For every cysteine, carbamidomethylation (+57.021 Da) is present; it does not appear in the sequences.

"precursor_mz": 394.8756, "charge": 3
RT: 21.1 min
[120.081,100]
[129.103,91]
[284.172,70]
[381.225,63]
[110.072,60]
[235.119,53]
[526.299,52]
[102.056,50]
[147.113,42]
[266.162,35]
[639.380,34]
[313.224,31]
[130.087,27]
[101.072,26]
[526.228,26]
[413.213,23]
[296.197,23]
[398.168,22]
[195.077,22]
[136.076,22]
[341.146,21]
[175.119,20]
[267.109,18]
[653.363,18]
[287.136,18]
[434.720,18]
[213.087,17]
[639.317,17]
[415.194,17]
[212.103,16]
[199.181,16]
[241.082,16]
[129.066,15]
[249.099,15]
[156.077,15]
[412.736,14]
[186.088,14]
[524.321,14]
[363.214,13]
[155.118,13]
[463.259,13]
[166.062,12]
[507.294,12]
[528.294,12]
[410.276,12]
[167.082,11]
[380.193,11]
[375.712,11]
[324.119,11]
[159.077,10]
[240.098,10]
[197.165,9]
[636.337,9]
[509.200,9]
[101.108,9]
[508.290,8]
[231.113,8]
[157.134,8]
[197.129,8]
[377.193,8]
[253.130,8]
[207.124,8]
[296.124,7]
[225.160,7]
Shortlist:
1. QETGQLLEHK (firm)
PTMs: none | Chemical formula: C50H83N15O18 | Error: +0.8 ppm | Share of listed intensity explained: 48% | Protein: Aldehyde dehydrogenase family 3 member B1 (Aldh3b1, Q80VQ0) | Protein positions: 171-180 | Species: Mus musculus | Precursor neutral mass: 1181.605 Da
Marked peaks:
[120.081,100] "?"
[129.103,91] "y1-H2O"
[284.172,70] "y2"
[381.225,63] "?"
[110.072,60] "imm H"
[235.119,53] "?"
[526.299,52] "y4"
[102.056,50] "imm E"
[147.113,42] "y1"
[266.162,35] "y2-H2O"
[639.380,34] "y5"
[313.224,31] "?"
[130.087,27] "y1-NH3"
[101.072,26] "a1"
[526.228,26] "b5-H2O"
[413.213,23] "y3"
[296.197,23] "?"
[398.168,22] "b4-H2O"
[195.077,22] "?"
[136.076,22] "?"
[341.146,21] "b3-H2O"
[175.119,20] "?"
[267.109,18] "?"
[653.363,18] "?"
[287.136,18] "int. TGQ"
[434.720,18] "?"
[213.087,17] "?"
[639.317,17] "?"
[415.194,17] "?"
[212.103,16] "?"
[199.181,16] "?"
[241.082,16] "b2-NH3"
[129.066,15] "?"
[249.099,15] "?"
[156.077,15] "?"
[412.736,14] "y7^2"
[186.088,14] "?"
[524.321,14] "?"
[363.214,13] "?"
[155.118,13] "?"
[463.259,13] "y8^2"
[166.062,12] "?"
[507.294,12] "?"
[528.294,12] "?"
[410.276,12] "?"
[167.082,11] "?"
[380.193,11] "int. LEH"
[375.712,11] "y6-NH3^2"
[324.119,11] "?"
[159.077,10] "?"
[240.098,10] "b2-H2O"
[197.165,9] "?"
[636.337,9] "?"
[509.200,9] "?"
[101.108,9] "imm K"
[508.290,8] "y4-H2O"
[231.113,8] "?"
[157.134,8] "?"
[197.129,8] "?"
[377.193,8] "?"
[253.130,8] "?"
[207.124,8] "?"
[296.124,7] "?"
[225.160,7] "?"
Probable second peptide in the scan: KLAPNEFPHK [z=3] - b3 = 313.22 | y3 = 381.23 | b4 = 410.28 | b5 = 524.32 | y4 = 528.29 | b6 = 653.36

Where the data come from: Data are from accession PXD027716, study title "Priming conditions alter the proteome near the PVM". Derived from Mus musculus. Sample conditions: strain: T. gondii ME49 expressing GFP and luciferase; material: bone marrow-derived dendritic cells; treatment: Toxoplasma gondii infection; time: 2 h post-infection. Protein cleavage by trypsin. Mass spectrometer Q Exactive HF, fragmentation HCD.